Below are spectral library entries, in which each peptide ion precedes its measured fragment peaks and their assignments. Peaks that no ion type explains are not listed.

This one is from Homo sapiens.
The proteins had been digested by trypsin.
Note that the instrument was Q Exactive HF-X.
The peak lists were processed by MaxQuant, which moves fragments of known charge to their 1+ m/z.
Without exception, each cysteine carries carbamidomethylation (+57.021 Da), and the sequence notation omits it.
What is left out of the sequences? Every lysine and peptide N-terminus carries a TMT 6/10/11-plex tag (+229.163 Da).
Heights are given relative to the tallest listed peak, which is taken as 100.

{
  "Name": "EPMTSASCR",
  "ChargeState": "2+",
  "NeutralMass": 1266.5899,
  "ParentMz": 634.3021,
  "mz_array": [112.087, 133.043, 158.093, 175.119, 201.106, 229.101, 230.170, 248.070, 312.137, 318.123, 330.148, 331.218, 335.149, 359.213, 405.155, 417.180, 422.182, 456.266, 476.193, 488.217, 493.220, 559.311, 575.251, 580.251, 587.307, 670.344, 681.297, 688.355, 747.393, 757.377, 775.386, 812.339, 818.430, 846.423, 891.380, 892.365, 909.392, 915.446, 933.455, 1267.598],
  "intensity_array": [4, 5, 4, 15, 2, 2, 37, 3, 1, 7, 3, 25, 2, 36, 3, 1, 1, 3, 1, 1, 2, 1, 1, 3, 5, 2, 5, 4, 1, 5, 6, 3, 2, 4, 2, 5, 52, 2, 4, 100],
  "ion": ["R-NH3 immonium", "C(cam) immonium", "y1-NH3", "y1", "PM-CO internal", "PM internal", "whole tag", "SC internal", "PMT-H2O internal", "y2-NH3", "PMT internal", "a1", "y2", "b1", "y3-NH3", "PMTS internal", "y3", "b2", "y4-NH3", "PMTSA internal", "y4", "a3", "PMTSAS internal", "y5", "b3", "b4-H2O", "y6", "b4", "a5", "b5-H2O", "b5", "y7", "a6", "b6", "y8-H2O", "y8-NH3", "y8", "b7-H2O", "b7", "parent"]
}
Confidence: high